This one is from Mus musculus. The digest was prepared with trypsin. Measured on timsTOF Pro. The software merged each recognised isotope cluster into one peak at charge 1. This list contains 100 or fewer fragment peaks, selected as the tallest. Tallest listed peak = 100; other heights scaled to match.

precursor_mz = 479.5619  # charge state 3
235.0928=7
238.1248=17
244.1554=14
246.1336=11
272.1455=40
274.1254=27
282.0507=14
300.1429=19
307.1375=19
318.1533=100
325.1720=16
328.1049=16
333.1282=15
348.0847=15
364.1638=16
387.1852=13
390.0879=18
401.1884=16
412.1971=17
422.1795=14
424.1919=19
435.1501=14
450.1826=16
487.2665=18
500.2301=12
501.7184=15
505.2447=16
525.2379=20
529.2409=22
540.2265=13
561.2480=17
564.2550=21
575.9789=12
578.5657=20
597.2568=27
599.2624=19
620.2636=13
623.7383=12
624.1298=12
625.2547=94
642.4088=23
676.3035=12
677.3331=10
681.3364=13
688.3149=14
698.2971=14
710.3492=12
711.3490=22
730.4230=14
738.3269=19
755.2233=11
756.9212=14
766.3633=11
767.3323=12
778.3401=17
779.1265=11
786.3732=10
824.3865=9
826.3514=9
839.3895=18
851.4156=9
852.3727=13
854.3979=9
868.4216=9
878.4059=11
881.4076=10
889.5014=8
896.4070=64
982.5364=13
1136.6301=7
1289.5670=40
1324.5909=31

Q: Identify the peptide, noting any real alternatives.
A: T[-18.0106]PHC[+57.0215]FLTGHGAEK [high]

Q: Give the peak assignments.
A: 677.3331 (y12^2) | 318.1533 (b3) | 625.2547 (b5) | 738.3269 (b6) | 839.3895 (b7) | 896.4070 (b8) | 387.1852 (y4-NH3) | 681.3364 (y7-H2O) | 300.1429 (b3-H2O) | 878.4059 (b8-H2O) | 597.2568 (a5)

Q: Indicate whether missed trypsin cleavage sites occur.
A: None present.

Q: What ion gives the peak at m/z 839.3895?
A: That peak, m/z 839.3895, is b7: the first 7 residues (TPHCFLT), charge 1+.